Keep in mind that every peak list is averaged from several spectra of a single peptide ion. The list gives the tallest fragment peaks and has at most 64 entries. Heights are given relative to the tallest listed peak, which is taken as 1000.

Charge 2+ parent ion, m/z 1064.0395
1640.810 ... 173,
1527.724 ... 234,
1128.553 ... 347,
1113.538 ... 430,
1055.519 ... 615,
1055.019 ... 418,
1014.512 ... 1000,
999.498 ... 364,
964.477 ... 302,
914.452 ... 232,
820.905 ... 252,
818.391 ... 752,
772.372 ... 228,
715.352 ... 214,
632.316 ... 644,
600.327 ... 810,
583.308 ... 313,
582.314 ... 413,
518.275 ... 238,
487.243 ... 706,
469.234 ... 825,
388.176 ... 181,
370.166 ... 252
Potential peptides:
1. AQTSVIN(+0.98)GNLNPVWNEELK | very high, 99%
Modified residues: deamidation on N7
Calculated mass: 2126.0644 Da
Order not shown by the fragments: A1-Q2, T3-S4, N9-L10, P12-V13, E16-K19
Assigned peaks: y8 (1014.512), b5-18 (469.234), b6 (600.327), y6 (818.391), b5 (487.243), y5 (632.316), prec-17(2+) (1055.519), b11 (1113.538), prec-18(2+) (1055.019), b6-18 (582.314), b10 (999.498), y9 (1128.553), b6-18+i (583.308), y17(2+) (964.477), b4-18 (370.166), y14(2+) (820.905), y4 (518.275), y13 (1527.724), b8 (772.372), b7 (715.352), b4 (388.176), y14 (1640.810)

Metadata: Species of origin: Zea mays. Dissociation method: CID.